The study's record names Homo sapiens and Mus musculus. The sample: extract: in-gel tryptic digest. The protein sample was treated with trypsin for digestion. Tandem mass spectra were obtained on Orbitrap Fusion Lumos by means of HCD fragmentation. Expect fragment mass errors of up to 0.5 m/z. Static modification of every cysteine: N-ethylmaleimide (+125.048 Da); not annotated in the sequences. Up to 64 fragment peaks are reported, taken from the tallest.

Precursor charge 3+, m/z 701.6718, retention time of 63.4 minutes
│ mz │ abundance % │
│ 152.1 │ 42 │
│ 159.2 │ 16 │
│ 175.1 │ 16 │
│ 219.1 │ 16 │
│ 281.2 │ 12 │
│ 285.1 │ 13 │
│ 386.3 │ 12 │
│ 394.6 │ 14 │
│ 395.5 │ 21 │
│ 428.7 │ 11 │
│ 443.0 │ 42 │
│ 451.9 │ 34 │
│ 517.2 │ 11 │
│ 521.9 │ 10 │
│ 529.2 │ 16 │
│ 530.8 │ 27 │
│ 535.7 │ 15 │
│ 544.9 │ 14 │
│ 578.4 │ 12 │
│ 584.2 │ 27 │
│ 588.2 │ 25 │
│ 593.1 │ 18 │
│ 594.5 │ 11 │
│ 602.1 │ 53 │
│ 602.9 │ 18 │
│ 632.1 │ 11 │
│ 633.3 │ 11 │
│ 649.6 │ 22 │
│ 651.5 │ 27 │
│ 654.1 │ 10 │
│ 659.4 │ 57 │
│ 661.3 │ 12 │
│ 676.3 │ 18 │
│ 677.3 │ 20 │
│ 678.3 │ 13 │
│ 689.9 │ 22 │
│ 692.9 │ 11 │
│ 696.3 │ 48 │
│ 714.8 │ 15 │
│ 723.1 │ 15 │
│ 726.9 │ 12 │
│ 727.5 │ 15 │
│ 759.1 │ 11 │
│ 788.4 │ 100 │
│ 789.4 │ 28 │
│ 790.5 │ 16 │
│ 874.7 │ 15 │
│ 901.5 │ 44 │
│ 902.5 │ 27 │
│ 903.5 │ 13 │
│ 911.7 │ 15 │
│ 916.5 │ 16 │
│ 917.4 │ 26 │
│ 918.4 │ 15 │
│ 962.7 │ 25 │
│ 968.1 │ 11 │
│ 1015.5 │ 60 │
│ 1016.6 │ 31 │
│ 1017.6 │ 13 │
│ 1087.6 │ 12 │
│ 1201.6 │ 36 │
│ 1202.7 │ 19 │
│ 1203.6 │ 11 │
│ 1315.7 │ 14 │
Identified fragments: 788.4 = y7 or b6, 1015.5 = y9, 659.4 = y6, 602.1 = b9²⁺, 901.5 = y8, 152.1 = a1, 1201.6 = y10, 1016.6 = y9 iso1, 588.2 = y5, 962.7 = y16²⁺, 175.1 = y1, 159.2 = Imm-W, 723.1 = b11²⁺, 535.7 = b8-H2O²⁺, 1315.7 = y11 or b10, 544.9 = b8²⁺, 281.2 = b2, 726.9 = y12²⁺, 517.2 = y4
Suggested sequence: [+42.0106]-HTLEQHNWNIEAAVQDR - uncertain